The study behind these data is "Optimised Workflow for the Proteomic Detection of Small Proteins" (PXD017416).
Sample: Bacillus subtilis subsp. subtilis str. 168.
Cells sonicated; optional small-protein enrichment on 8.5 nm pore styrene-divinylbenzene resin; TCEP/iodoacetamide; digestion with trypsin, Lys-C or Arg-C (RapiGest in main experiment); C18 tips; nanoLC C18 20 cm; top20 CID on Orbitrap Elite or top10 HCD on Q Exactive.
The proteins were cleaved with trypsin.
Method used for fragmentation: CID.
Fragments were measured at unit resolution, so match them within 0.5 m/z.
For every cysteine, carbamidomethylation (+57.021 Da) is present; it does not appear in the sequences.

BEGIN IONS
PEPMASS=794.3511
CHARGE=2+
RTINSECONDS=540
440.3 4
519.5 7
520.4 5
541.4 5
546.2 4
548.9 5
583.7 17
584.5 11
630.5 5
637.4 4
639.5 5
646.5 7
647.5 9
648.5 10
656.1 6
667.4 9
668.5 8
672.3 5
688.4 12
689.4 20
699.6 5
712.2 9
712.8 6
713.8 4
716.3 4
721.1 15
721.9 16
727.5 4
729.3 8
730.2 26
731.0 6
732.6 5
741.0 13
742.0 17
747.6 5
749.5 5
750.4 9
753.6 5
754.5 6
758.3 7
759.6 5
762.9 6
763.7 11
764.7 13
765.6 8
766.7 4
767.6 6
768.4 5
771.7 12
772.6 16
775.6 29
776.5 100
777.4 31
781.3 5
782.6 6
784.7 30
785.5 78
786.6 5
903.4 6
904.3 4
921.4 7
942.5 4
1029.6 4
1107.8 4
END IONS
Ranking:
* EYEHSCDNLHRK (0.99)
Modifications: only the fixed ones
Elemental formula: C65H98N22O23S
Theoretical neutral mass: 1586.6896 Da
Intensity explained: 23%
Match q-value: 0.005
Protein: UPF0111 protein YkaA (ykaA, O34454)
Position in protein: 147-158
Taxon: Bacillus subtilis
Measured neutral mass: 1586.688 Da
What each peak is: 440.3 -> y3 | 667.4 -> y5 | 942.5 -> y7 | 1029.6 -> y8 | 583.7 -> y9^2+ | 648.5 -> y10^2+ | 730.2 -> y11^2+ | 921.4 -> b7 | 903.4 -> b7-H2O | 785.5 -> precursor-H2O^2+ | 904.3 -> b7-H2O 13C